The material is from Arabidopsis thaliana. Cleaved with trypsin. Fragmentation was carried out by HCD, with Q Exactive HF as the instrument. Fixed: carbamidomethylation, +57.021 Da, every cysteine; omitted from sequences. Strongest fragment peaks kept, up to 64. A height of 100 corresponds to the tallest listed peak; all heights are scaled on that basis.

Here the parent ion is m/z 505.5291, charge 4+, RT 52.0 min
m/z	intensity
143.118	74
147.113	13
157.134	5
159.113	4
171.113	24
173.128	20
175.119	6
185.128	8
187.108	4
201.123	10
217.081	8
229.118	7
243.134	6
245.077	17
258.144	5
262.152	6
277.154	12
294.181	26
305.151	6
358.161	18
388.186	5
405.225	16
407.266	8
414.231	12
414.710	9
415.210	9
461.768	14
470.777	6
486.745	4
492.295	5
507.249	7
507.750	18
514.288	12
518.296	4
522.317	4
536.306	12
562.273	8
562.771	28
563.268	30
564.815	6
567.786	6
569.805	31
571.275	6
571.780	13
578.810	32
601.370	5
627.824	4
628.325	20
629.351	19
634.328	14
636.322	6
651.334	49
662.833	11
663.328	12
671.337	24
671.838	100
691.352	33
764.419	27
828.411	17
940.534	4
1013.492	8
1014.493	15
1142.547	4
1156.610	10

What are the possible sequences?
LAVHAHPTLSEVLDELFK (confidence 0.99)

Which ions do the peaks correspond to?
- y1+, 147.113
- y2+, 294.181
- y3+, 407.266
- y4+, 536.306
- y5+, 651.334
- y6+, 764.419
- b2+, 185.128
- b5+, 492.295
- b6+, 629.351
- b8++, 414.231
- b9+, 940.534
- b9++, 470.777
- b10++, 514.288
- b11+, 1156.610
- b11++, 578.810
- y2-NH3+, 277.154
- y4-H2O+, 518.296
- b8-H2O++, 405.225
- b9-H2O++, 461.768
- b11-H2O++, 569.805
- a2+, 157.134
- internal-LDE, 358.161
Further peaks fit a co-eluting peptide: AVSLQGQHGPFQSR, 3+, precursor 504.60. Ions: b2+ 171.113, y1+ 175.119, b3+ 258.144, y2+ 262.152, y5+ 634.328, y6+ 691.352, y7+ 828.411, y9+ 1013.492